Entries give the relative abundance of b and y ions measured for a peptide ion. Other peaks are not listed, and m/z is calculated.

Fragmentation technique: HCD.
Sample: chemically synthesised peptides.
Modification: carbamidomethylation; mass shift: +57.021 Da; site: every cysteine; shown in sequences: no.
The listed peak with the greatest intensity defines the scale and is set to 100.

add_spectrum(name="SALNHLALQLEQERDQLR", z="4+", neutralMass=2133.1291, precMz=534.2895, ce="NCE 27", mz_array=[159.076, 175.119, 272.160, 354.195, 396.211, 410.737, 416.262, 472.749, 476.592, 523.262, 537.270, 583.652, 593.812, 616.318, 621.666, 636.346, 654.013, 657.842, 659.361, 683.040, 707.383, 714.384, 749.902, 806.444, 820.468, 874.974, 948.526], intensity_array=[20, 2, 2, 3, 2, 2, 3, 12, 2, 3, 24, 20, 83, 10, 21, 3, 24, 46, 100, 26, 24, 27, 34, 15, 11, 8, 3], ann=["b2+", "y1+", "b3+", "b7++", "y9+++", "b8++", "y3+", "y7++", "y11+++", "b5+", "y8++", "y14+++", "y9++", "b16+++", "y15+++", "b6+", "b17+++", "y10++", "y16+++", "y17+++", "b7+", "y11++", "y12++", "y13++", "b8+", "y14++", "b9+"])

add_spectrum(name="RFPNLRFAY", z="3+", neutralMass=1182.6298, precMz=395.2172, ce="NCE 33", mz_array=[182.081, 253.118, 304.177, 392.732, 466.267, 501.785, 515.273, 556.288, 628.357, 669.372, 783.415], intensity_array=[50, 5, 58, 100, 29, 18, 31, 23, 14, 17, 6], ann=["y1+", "y2+", "b2+", "b6++", "b7++", "b8++", "b4+", "y4+", "b5+", "y5+", "y6+"])

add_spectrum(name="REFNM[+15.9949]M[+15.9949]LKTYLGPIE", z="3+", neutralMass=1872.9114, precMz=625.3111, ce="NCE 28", mz_array=[148.060, 261.145, 286.151, 347.652, 358.197, 415.219, 421.170, 433.219, 547.262, 592.284, 673.815, 694.298, 721.357, 730.357, 758.868, 807.394, 841.333, 863.936, 954.417, 1082.512], intensity_array=[44, 2, 2, 2, 10, 6, 2, 3, 4, 3, 12, 4, 2, 8, 100, 4, 3, 17, 14, 1], ann=["y1+", "y2+", "b2+", "b5++", "y3+", "y4+", "b6++", "b3+", "b4+", "b9++", "b10++", "b5+", "y12++", "b11++", "b12++", "b13++", "b6+", "b14++", "b7+", "b8+"])

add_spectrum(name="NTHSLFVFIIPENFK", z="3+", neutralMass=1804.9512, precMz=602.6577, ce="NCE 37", mz_array=[147.113, 216.098, 294.181, 317.663, 353.157, 408.224, 440.189, 537.267, 553.273, 634.320, 700.341, 747.404, 799.410, 860.488, 946.478, 1007.556, 1059.562], intensity_array=[2, 6, 8, 12, 7, 21, 11, 9, 15, 100, 32, 22, 41, 4, 19, 4, 4], ann=["y1+", "b2+", "y2+", "y5++", "b3+", "y3+", "b4+", "y4+", "b5+", "y5+", "b6+", "y6+", "b7+", "y7+", "b8+", "y8+", "b9+"])